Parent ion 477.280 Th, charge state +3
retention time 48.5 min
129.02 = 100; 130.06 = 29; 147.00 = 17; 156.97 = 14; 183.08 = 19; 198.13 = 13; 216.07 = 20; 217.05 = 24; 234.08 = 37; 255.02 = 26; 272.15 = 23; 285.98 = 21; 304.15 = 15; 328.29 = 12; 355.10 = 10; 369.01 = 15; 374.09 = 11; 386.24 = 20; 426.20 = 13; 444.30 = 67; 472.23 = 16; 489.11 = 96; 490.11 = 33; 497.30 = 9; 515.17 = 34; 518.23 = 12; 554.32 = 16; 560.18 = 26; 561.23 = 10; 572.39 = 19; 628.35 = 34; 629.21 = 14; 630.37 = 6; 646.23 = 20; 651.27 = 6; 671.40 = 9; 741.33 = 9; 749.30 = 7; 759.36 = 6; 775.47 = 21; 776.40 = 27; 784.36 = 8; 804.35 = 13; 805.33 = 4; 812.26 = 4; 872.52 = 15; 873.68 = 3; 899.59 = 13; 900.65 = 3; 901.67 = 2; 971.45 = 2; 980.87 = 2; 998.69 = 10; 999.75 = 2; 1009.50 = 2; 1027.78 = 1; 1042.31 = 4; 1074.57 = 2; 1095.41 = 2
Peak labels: 129.02 (y1-H2O), 147.00 (y1), 198.13 (b2-H2O), 216.07 (b2), 217.05 (y2-NH3 or b4 2+), 234.08 (y2), 426.20 (y4-H2O), 444.30 (y4), 554.32 (y5-H2O), 572.39 (y5), 646.23 (b6), 651.27 (y12 2+), 671.40 (y6), 741.33 (b7-H2O), 759.36 (b7), 784.36 (y7), 899.59 (y8), 900.65 (y8 13C), 998.69 (y9), 999.75 (y9 13C)
Matches:
1. KSSEVDLVKPLSK - 99%
Formula: C63H112N16O21; Explained intensity: 40%; Bonds covered: 10 of 12; From protein: Programmed cell death 6-interacting protein (pdcd6ip, A0A8M2B6D5); Organism: Danio rerio; Observed mass: 1428.818 Da

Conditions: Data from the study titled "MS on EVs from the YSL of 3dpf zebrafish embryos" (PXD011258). In terms of species, the sample is from Danio rerio. Digestion protease: trypsin. MS2 spectra: HCD, acquired on LTQ Orbitrap. MS2 resolution: low (0.5 m/z tolerance).